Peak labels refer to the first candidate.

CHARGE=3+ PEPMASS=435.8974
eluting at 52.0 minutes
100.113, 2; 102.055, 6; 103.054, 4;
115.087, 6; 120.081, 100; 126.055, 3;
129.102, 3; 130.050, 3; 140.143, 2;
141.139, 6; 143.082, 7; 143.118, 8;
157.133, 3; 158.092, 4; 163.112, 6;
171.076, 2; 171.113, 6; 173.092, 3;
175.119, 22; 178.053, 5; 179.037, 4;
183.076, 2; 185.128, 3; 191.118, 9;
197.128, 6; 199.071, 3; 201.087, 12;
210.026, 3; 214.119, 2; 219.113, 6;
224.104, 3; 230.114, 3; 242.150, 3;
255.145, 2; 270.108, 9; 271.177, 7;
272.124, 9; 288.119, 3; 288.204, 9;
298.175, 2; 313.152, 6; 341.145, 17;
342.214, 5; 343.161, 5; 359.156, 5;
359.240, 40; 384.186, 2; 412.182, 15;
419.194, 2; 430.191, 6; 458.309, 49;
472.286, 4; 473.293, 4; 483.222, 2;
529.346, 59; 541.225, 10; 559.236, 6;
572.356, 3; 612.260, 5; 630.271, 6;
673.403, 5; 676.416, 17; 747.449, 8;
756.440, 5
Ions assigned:
y1 +R 175.12
y2 +L 288.20
y3 +A 359.24
y4 +V 458.31
y5 +A 529.35
y6 +F 676.42
y7 +A 747.45
b3 +ESA 288.12
b4 +A 359.16
b5 +A 430.19
b6 +E 559.24
b7 +A 630.27
y1-17 158.09
y2-17 271.18
y3-17 342.21
b2-18 199.07
b3-18 270.11
b4-18 341.15
b5-18 412.18
b6-18 541.23
b7-18 612.26
a1 102.06
internal AA-28 115.09
internal AA 143.08
internal AV-28 143.12
internal AL-28 157.13
internal AV 171.11
internal AE-28 173.09
internal AE-18 183.08
internal AL 185.13
internal AF-28 191.12
internal AE 201.09
internal AAA 214.12
internal AF 219.11
internal SAA 230.11
internal AVA 242.15
internal AAE 272.12
internal AAAE 343.16
internal AEAF 419.19
Imm-F 120.08
Hits:
- ESAAAEAFAVALR, probability 99%
Molecular formula: C57H92N16O19
Monoisotopic mass: 1304.6725 Da
Matched intensity: 85%
Observed mass: 1304.670 Da

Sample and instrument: Protease: trypsin. These are HCD spectra acquired on Q Exactive.